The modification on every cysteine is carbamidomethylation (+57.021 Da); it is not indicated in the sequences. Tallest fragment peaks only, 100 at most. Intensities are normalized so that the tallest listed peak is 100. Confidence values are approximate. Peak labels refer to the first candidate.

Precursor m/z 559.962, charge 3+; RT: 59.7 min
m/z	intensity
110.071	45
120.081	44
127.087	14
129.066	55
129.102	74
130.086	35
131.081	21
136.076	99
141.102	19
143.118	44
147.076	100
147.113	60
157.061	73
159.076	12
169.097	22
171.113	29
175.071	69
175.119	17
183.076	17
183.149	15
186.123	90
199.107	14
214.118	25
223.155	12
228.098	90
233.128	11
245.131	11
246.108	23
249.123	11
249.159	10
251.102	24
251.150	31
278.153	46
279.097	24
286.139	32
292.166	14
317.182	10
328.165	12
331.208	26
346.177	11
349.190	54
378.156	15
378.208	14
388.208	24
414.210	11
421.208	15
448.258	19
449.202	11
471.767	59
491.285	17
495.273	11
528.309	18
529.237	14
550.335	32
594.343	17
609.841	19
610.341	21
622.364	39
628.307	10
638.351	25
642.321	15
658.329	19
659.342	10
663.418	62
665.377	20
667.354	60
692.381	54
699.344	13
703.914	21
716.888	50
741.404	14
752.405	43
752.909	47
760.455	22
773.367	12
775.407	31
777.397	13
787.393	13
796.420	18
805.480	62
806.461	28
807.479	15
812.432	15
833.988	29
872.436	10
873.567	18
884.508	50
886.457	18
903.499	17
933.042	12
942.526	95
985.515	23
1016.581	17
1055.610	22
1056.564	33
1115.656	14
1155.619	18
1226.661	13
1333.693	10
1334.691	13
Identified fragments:
- a2, 147.076
- immonium Y, 136.076
- y8, 942.526
- b3-H2O, 228.098
- y1-H2O, 129.102
- b2-H2O, 157.061
- b2, 175.071
- y1, 147.113
- y11²⁺, 667.354
- y8²⁺, 471.767
- y6, 692.381
- y3, 349.190
- y12²⁺, 716.888
- y13²⁺ iso1, 752.909
- y2, 278.153
- immonium H, 110.071
- int AV-CO, 143.118
- y13²⁺, 752.405
- y1-NH3, 130.086
- int AVD, 286.139
- int LH, 251.150
- int AV, 171.113
- int DY, 279.097
- int DY-CO, 251.102
- b3, 246.108
- y9, 1055.610
- y10²⁺ iso1, 610.341
- int SA-CO, 131.081
- y4, 448.258
- y10²⁺, 609.841
- y9²⁺, 528.309
- int DYLH, 529.237
- y11 iso1, 1334.691
- int SA, 159.076
- int LH-CO, 223.155
- int LHLM, 495.273
- int LM, 245.131
- int AVDY, 449.202
- int YLH, 414.210
- y11, 1333.693
Top candidate: SSAVDYLHLMLVAMK
Estimated confidence: 99%
Alternatives: none in contention
Mods: none | Molecular formula: C75H124N18O21S2 | Calculated mass: 1676.8630 Da | Backbone bonds with an ion: 11 of 14 | From protein: DNA polymerase subunit gamma-1 (POLG, P54098) | Measured neutral mass: 1676.864 Da | Order not shown by the fragments: H8-L9, M10-L11

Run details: The sample comes from Homo sapiens. Fragmentation technique: HCD.